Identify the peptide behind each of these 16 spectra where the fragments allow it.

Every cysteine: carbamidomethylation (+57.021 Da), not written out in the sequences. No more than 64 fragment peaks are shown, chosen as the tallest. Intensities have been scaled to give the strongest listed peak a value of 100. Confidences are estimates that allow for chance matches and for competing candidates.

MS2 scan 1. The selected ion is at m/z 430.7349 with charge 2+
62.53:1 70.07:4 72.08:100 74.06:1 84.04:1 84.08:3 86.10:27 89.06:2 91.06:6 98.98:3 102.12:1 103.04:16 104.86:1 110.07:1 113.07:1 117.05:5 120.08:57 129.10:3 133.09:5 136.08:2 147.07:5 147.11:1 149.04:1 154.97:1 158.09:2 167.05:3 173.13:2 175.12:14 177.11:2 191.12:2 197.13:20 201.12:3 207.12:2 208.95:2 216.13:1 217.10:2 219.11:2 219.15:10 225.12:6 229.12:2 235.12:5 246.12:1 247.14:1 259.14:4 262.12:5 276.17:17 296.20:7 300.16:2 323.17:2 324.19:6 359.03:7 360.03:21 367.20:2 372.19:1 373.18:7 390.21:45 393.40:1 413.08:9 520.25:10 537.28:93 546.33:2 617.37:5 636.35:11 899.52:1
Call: [-17.0265]-QLVFNTR
Est. probability: 0.99
Chemical formula: C39H61N11O11
Source protein: AB hydrolase-1 domain-containing protein (BJF96_g7481, A0A2J8DPK6)
Protein positions: 127-133
Organism: Verticillium dahliae
Fragment ions: 72.08 Imm-V | 74.06 Imm-T | 84.04 a1+ | 86.10 Imm-L/I | 120.08 Imm-F | 158.09 y1-NH3+ | 175.12 y1+ | 197.13 a2+ | 219.15 int. VF-CO | 225.12 b2+ | 247.14 int. VF | 259.14 y2-NH3+ | 262.12 int. FN | 276.17 y2+ | 296.20 a3+ | 324.19 b3+ | 373.18 y3-NH3+ | 390.21 y3+ | 520.25 y4-NH3+ | 537.28 y4+ | 636.35 y5+

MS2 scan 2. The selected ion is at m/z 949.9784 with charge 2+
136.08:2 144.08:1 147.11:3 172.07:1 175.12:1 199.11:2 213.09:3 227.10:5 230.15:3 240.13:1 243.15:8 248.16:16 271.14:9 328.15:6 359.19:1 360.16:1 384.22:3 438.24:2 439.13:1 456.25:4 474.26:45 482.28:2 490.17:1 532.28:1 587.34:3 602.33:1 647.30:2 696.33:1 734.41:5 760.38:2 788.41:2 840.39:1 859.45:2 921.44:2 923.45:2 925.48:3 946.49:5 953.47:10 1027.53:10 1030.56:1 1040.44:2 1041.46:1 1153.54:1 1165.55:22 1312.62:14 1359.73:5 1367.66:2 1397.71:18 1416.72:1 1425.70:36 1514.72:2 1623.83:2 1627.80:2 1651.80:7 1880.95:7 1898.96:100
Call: [-17.0265]-QAEIDRGSLPDFLPETK
Est. probability: 0.99
Chemical formula: C84H131N21O29
Fragment ions: 147.11 y1+ | 199.11 int. PE-CO | 213.09 int. PD | 227.10 int. PE | 230.15 y2-H2O+ | 248.16 y2+ | 328.15 int. PET | 359.19 y3-H2O+ | 360.16 int. PDF | 456.25 y4-H2O+ | 474.26 y4+ | 587.34 y5+ | 696.33 b6+ | 734.41 y6+ | 840.39 b8+ | 925.48 a9+ | 946.49 y8+ | 953.47 b9+ | 1165.55 b11+ | 1312.62 b12+ | 1359.73 y12+ | 1397.71 a13+ | 1425.70 b13+ | 1651.80 b15+ | 1898.96 p+

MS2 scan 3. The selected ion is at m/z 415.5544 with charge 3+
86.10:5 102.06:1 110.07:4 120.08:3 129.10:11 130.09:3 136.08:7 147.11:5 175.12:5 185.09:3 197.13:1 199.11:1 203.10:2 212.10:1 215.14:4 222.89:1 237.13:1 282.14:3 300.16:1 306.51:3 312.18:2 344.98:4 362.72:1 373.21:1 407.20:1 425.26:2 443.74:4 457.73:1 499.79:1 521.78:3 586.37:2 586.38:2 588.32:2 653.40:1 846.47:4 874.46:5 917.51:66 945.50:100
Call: LADAERLAEEK
Est. probability: 0.75
Fragment ions: 86.10 Imm-L/I | 102.06 Imm-E | 129.10 y1-H2O+ | 130.09 y1-NH3+ | 147.11 y1+ | 203.10 y3++ | 282.14 b3-H2O+ | 300.16 b3+ | 874.46 y7+ | 945.50 y8+

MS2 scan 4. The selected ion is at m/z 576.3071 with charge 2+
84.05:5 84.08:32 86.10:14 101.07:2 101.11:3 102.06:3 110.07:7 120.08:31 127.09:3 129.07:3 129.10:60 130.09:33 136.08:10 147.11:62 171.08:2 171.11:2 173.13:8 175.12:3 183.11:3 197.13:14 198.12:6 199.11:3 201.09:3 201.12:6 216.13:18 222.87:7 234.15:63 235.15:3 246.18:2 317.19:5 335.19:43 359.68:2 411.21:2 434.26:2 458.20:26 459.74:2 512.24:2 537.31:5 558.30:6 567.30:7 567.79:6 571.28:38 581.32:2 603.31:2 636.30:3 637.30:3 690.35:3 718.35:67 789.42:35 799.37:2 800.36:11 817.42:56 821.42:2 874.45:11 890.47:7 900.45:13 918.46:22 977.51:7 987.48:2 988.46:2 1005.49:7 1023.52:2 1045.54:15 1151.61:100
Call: no reliable match

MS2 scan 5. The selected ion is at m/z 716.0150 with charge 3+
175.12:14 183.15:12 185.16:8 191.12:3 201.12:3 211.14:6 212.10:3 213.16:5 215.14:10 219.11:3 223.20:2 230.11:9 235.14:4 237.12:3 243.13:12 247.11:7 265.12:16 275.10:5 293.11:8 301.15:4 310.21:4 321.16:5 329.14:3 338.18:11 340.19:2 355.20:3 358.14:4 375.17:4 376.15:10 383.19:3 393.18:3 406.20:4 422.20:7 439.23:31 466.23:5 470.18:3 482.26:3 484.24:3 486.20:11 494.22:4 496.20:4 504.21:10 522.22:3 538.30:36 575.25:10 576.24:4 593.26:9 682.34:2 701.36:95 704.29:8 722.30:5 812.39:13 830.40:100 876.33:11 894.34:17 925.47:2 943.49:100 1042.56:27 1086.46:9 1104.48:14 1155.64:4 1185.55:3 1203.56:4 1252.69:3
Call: not identified

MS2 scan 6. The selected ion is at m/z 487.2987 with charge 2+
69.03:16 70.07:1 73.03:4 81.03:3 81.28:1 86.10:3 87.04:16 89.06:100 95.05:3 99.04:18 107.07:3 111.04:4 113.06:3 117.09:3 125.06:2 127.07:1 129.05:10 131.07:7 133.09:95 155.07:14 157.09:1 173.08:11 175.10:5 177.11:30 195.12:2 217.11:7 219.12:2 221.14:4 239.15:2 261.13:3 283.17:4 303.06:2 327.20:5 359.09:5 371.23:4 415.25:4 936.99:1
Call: no reliable match

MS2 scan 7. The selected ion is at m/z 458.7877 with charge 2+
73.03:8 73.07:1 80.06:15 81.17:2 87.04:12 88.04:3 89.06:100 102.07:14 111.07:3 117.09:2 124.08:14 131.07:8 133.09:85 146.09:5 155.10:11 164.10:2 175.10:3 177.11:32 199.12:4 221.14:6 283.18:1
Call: no confident match

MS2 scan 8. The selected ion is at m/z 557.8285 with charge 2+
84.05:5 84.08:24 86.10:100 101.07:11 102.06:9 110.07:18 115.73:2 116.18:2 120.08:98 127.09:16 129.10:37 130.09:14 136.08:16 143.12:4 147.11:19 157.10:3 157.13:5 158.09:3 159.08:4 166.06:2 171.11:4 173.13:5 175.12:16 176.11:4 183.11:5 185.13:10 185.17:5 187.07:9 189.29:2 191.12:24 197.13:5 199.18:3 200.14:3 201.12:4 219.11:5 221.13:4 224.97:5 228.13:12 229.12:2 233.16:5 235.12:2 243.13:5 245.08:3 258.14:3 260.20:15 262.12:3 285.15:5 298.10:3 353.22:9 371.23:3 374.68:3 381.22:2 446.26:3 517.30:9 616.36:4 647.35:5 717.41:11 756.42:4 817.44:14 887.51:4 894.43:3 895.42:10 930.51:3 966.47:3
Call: LNGLTVAGEIK
Est. probability: 0.95
Chemical formula: C49H87N13O16
Source protein: J domain-containing protein (BJF96_g3646, A0A2J8DTF0)
Protein positions: 409-419
Organism: Verticillium dahliae
Fragment ions: 84.05 Imm-E-H2O | 84.08 Imm-K-NH3 | 86.10 Imm-L/I | 102.06 Imm-E | 129.10 y1-H2O+ | 130.09 y1-NH3+ | 147.11 y1+ | 200.14 a2+ | 228.13 b2+ | 260.20 y2+ | 285.15 b3+ | 371.23 y3-H2O+ | 446.26 y4+ | 517.30 y5+ | 616.36 y6+ | 717.41 y7+ | 887.51 y9+

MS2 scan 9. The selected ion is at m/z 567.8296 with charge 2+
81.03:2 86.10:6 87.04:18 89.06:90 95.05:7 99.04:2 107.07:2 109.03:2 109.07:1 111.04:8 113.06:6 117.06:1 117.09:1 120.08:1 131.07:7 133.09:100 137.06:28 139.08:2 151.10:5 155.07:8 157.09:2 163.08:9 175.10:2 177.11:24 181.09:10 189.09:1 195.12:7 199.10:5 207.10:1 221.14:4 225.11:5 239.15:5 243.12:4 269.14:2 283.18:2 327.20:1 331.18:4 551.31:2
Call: no peptide assigned

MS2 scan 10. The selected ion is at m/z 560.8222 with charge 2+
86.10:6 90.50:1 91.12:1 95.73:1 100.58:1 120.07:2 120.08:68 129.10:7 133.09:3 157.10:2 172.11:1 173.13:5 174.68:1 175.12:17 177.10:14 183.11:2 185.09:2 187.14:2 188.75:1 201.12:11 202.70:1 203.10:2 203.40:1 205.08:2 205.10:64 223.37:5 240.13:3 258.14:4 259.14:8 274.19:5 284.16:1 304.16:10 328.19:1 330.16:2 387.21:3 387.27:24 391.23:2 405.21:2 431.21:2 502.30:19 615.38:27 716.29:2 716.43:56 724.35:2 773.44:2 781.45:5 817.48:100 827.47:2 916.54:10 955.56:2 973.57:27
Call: unidentified

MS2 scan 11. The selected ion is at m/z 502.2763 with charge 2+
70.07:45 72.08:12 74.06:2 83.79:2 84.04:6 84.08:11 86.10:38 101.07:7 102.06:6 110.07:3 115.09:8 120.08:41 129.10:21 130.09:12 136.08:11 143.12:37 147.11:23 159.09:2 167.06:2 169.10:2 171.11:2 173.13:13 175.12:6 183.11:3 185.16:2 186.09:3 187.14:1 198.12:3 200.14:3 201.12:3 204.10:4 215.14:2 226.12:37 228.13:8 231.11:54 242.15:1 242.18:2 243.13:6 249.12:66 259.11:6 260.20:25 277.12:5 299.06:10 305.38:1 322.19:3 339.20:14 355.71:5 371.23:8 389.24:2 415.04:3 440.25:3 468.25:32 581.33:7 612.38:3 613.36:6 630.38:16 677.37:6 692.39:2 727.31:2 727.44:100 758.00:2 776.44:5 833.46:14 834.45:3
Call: EFPQLEIK
Est. probability: 0.80
Fragment ions: 70.07 Imm-P | 84.04 Imm-E-H2O | 84.08 Imm-K-NH3 | 86.10 Imm-L/I | 101.07 Imm-Q | 102.06 a1+ | 120.08 Imm-F | 129.10 y1-H2O+ | 130.09 y1-NH3+ | 147.11 y1+ | 198.12 int. PQ-CO | 215.14 int. LE-CO | 226.12 int. PQ | 242.15 int. QL | 242.18 y2-H2O+ | 243.13 int. LE | 249.12 a2+ | 259.11 b2-H2O+ | 260.20 y2+ | 277.12 b2+ | 339.20 int. PQL | 355.71 y6-NH3++ | 371.23 y3-H2O+ | 389.24 y3+ | 468.25 int. PQLE | 581.33 int. PQLEI | 612.38 y5-H2O+ | 613.36 y5-NH3+ | 630.38 y5+ | 727.44 y6+

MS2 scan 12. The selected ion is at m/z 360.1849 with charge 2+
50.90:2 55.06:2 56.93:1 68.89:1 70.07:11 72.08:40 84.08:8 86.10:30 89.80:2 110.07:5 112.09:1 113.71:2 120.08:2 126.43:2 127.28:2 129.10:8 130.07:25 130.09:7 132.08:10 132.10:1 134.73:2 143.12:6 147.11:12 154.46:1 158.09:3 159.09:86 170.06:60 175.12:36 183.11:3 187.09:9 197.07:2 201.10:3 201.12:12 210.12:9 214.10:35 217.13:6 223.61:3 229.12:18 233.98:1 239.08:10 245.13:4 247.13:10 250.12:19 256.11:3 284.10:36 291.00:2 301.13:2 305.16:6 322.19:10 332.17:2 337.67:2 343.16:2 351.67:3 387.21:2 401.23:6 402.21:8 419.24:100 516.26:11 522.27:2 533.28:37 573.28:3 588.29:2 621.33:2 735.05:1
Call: unidentified

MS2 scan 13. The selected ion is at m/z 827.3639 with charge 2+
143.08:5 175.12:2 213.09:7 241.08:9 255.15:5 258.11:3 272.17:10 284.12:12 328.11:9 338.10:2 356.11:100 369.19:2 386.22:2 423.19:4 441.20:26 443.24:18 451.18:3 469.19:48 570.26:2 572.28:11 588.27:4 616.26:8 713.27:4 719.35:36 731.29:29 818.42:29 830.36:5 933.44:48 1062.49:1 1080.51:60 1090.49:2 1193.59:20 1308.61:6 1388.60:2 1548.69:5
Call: unidentified

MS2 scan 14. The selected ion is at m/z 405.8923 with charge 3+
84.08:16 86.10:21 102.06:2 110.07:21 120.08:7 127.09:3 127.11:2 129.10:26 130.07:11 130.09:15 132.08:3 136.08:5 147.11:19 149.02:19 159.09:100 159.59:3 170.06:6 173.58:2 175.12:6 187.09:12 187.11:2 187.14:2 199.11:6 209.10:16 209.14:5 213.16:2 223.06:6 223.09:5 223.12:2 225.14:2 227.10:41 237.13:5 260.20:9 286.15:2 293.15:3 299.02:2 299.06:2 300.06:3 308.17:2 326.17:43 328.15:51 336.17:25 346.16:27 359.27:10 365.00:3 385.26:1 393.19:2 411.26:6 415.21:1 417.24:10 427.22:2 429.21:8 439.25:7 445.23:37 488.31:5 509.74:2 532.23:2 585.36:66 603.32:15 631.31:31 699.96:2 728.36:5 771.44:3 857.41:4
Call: unidentified

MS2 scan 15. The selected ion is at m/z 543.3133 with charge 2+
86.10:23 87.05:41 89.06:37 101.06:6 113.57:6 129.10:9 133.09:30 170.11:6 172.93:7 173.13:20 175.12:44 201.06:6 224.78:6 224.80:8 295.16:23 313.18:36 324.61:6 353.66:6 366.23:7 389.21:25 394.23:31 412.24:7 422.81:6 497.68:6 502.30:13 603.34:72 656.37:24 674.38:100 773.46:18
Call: no confident match

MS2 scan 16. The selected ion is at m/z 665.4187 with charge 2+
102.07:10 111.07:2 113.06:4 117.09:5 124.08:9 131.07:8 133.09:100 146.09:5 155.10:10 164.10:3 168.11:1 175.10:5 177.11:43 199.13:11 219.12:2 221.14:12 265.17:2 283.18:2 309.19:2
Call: no peptide assigned

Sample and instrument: Sample: Verticillium dahliae JR2. The proteins underwent trypsin digestion. Instrument = Q Exactive HF. Fragment m/z values are singly charged equivalents where a charge could be assigned, and as recorded otherwise.